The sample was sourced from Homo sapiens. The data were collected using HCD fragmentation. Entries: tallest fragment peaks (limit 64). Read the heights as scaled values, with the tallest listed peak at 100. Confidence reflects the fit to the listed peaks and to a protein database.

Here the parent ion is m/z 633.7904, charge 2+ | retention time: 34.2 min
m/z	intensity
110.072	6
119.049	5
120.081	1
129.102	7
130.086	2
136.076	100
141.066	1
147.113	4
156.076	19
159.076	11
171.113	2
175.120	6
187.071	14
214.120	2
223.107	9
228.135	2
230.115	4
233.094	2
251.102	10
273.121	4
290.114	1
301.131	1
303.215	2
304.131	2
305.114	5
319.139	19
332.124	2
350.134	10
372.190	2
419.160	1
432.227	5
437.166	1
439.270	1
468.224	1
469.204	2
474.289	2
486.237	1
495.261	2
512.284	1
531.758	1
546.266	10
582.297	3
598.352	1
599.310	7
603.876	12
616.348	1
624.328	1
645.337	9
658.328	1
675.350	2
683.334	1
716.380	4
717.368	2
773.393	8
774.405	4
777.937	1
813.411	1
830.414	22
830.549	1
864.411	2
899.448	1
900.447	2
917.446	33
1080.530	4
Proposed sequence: DAYSGGAVNLYH - 99%
Elemental formula: C56H79N15O19; Matched intensity: 74%; Bonds covered: 9 of 11; Protein: Proteasome subunit beta type-5 (PSMB5, P28074); Protein positions: 226-237; Neutral mass: 1265.566 Da; Order not shown by the fragments: D1-A2, G6-A7
Assignments: immonium Y at 136.076 | y9 at 917.446 | y8 at 830.414 | y2 at 319.139 | y1 at 156.076 | b2 at 187.071 | a2 at 159.076 | internal-YS at 251.102 | y4 at 546.266 | b3 at 350.134 | internal-YS-CO at 223.107 | y5 at 645.337 | y7 at 773.393 | immonium H at 110.072 | y3 at 432.227 | internal-SGGA at 273.121 | b3-H2O at 332.124 | internal-YS-H2O at 233.094 | internal-AV at 171.113 | internal-NL at 228.135 | internal-VN at 214.120 | b4-H2O at 419.160 | y10-H2O^2 at 531.758 | b4 at 437.166 | y2-H2O at 301.131